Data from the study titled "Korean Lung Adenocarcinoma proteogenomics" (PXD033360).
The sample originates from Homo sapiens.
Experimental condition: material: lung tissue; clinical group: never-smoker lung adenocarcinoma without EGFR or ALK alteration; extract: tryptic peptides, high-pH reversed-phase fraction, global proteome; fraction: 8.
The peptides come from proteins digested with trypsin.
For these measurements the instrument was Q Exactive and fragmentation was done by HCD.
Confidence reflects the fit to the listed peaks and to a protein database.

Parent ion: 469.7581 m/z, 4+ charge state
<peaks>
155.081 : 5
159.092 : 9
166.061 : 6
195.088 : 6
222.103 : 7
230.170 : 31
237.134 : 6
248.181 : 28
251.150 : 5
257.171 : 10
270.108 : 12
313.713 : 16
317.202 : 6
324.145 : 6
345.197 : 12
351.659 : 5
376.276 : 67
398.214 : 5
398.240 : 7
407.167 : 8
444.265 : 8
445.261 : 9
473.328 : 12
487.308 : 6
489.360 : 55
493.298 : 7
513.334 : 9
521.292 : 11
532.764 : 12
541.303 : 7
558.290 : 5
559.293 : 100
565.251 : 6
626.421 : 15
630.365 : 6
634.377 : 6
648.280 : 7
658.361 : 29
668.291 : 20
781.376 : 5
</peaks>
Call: (+229.16)-DVDVHGPDWHLK(+229.16), near certain
Chemical formula: C80[13C]8H132N20[15N]2O23
Theoretical neutral mass: 1875.0045 Da
Matched intensity: 73%
Cleavages seen: 9 of 11
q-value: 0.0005
Stretches of unproven order: G6-D8
Identified fragments:
155.081 → GP internal
159.092 → W immonium
195.088 → HG internal
230.170 → intact tag
237.134 → VH internal
251.150 → HL internal
270.108 → GPD internal
313.713 → y3^2
317.202 → a1
324.145 → WH internal
345.197 → b1
376.276 → y1
398.214 → b5^2
398.240 → y4-NH3^2
407.167 → HGPD internal
444.265 → b2
489.360 → y2
532.764 → b8^2
541.303 → y7^2
559.293 → b3
626.421 → y3
630.365 → a4
658.361 → b4